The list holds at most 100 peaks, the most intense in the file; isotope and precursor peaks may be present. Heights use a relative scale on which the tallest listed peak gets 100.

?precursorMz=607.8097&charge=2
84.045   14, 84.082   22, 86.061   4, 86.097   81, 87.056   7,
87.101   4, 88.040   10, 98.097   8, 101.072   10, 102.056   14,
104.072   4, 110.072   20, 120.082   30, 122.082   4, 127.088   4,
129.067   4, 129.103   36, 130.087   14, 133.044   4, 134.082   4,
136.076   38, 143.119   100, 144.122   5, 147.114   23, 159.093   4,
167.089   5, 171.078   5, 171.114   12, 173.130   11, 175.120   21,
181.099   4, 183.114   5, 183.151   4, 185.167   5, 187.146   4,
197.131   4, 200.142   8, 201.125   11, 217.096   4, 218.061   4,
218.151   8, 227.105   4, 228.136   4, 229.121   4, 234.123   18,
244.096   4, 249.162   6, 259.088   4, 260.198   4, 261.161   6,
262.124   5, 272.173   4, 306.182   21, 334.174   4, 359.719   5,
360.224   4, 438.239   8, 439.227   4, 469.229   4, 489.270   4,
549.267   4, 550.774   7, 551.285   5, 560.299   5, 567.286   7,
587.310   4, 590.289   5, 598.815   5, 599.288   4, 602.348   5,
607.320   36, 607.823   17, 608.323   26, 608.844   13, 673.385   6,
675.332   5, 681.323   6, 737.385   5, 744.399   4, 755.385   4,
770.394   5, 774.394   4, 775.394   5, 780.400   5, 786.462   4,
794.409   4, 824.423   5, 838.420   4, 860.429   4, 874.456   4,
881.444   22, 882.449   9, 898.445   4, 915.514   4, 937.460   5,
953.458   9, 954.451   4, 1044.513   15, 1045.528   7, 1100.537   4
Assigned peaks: y1+ at 147.114; y2+ at 218.151; y4+ at 438.239; y5+ at 567.286; y6+ at 681.323; y7+ at 794.409; y8+ at 881.444; y9+ at 1044.513; b1+ at 171.114; b2+ at 334.174; y1-H2O+ at 129.103; y1-NH3+ at 130.087; y2-H2O+ at 200.142; y2-NH3+ at 201.125; y5-H2O+ at 549.267; a1+ at 143.119; a2+ at 306.182; LN internal at 228.136; NE internal at 244.096; immonium E-H2O at 84.045; immonium K-NH3 at 84.082; immonium L/I at 86.097; immonium N at 87.056; immonium E at 102.056; immonium Y at 136.076; immonium L/I M+1 at 87.101; a1+ M+1 at 144.122; y8+ M+1 at 882.449
Putative peptide: [+57.0215]-IYSLNEGYAK
Estimated confidence: probable, 90%
PTMs: carbamidomethylation on the N-terminus; Theoretical neutral mass: 1213.5979 Da; Share of listed intensity explained: 50%; Bond coverage: 8 of 9; Protein match: Fructose-1,6-bisphosphatase isozyme 2 (FBP2, O00757); Residues: 209-218; Organism: Homo sapiens

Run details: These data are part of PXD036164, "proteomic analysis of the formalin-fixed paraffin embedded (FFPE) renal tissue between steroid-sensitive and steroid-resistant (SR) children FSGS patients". The sample material stems from Homo sapiens. Sample details: material: kidney biopsy, formalin-fixed paraffin-embedded; clinical group: focal segmental glomerulosclerosis (children). The digesting enzyme was trypsin. The instrument was Q Exactive HF, and the fragmentation method was HCD.